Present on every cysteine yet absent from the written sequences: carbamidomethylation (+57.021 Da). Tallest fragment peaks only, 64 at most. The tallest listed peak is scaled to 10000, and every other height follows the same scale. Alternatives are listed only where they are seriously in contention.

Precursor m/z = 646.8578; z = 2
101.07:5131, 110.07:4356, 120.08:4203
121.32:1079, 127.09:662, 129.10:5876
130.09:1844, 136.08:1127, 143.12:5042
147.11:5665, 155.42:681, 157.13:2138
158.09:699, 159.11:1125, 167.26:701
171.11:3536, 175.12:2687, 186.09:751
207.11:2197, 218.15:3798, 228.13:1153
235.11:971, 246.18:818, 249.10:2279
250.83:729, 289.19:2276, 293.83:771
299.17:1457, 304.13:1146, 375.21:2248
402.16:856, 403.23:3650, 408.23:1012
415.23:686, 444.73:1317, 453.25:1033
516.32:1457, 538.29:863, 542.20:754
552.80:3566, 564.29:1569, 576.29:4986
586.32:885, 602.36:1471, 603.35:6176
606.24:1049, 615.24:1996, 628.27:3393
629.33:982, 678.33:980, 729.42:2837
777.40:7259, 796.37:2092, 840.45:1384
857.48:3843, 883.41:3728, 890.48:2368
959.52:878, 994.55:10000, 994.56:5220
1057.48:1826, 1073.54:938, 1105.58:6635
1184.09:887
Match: AVQHQNVINAAK
ID confidence: very strong
Also possible: nothing close
Modified residues: none
Theoretical neutral mass: 1291.6997 Da
Precursor error: +1.1 ppm
Intensity explained: 54%
Bond coverage: 10 of 11
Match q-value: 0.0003
Measured neutral mass: 1291.701 Da
Order not fixed by the main ion series: A1-V2
Matched peaks: 994.55 is y9, 777.40 is b7, 1105.58 is y10-NH3, 129.10 is y1-H2O, 147.11 is y1, 101.07 is immonium Q, 143.12 is a2, 110.07 is immonium H, 857.48 is y8, 218.15 is y2, 403.23 is y4, 171.11 is b2, 729.42 is y7, 890.48 is b8, 289.19 is y3, 130.09 is y1-NH3, 564.29 is b5, 299.17 is b3, 516.32 is y5, 840.45 is y8-NH3, 228.13 is int(VQ), 678.33 is b6, 538.29 is b10(2+), 186.09 is int(NA), 158.09 is int(NA-CO)

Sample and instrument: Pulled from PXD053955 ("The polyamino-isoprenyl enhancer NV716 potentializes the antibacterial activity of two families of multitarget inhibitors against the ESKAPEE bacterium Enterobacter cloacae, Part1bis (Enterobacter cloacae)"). The origin of the sample is Enterobacter cloacae. Sample details: strain: ATCC 23355; material: cell lysate; extract: streptavidin enrichment of click-labelled proteins. Digestion of the proteins employed trypsin. Instrument of acquisition: Q Exactive Plus. Note that fragments of known charge are reported as if singly charged.